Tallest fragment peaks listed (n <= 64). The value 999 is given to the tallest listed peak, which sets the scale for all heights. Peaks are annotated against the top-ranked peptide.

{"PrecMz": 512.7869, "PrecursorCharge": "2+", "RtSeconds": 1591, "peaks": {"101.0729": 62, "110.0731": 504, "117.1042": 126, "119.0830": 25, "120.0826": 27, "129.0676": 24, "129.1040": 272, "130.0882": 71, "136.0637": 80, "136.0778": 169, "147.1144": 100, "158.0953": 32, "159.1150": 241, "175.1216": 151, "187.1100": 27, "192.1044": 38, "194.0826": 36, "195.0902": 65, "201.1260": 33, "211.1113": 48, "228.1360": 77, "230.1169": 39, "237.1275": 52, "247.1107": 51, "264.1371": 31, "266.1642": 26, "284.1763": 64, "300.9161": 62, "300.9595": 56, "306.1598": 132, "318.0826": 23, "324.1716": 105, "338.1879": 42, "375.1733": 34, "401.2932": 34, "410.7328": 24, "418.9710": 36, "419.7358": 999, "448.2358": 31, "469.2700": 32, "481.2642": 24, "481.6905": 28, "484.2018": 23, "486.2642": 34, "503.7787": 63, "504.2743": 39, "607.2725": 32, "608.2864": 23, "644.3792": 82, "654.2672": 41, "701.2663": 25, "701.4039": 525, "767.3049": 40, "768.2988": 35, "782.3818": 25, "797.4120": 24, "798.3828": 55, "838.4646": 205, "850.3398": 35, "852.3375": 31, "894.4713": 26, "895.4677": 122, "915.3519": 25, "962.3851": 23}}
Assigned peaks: y1 +R (175.1216), y3 +LL (401.2932), y5 +NE (644.3792), y6 +G (701.4039), y7 +H (838.4646), y7^2 (419.7358), y8^2 +V (469.2700), b2 +SV (187.1100), b3 +H (324.1716), y1-NH3 (158.0953), y7-H2O^2 (410.7328), b3-H2O (306.1598), a2 (159.1150), parent-H2O^2 (503.7787), parent-NH3^2 (504.2743), int(HG) (195.0902), immonium H (110.0731)
Proposed sequence: SVHGNELLR
Probability correct: 0.99
Mods: none | Mass error: +12.8 ppm | Explained intensity: 58% | Bond coverage: 6 of 8 | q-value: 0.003 | Source protein: GMP synthase [glutamine-hydrolyzing] (guaA, A0A1D2LS55) | Organism: Brochothrix thermosphacta | Neutral mass: 1023.559 Da | Residues the ladder does not order: N5-E6

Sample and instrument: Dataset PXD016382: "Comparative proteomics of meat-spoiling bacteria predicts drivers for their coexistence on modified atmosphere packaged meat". The sample: material: bacterial cells; medium: meat simulation medium; time: exponential growth phase. Digestion protease: trypsin. Setup: Q Exactive HF-X, HCD.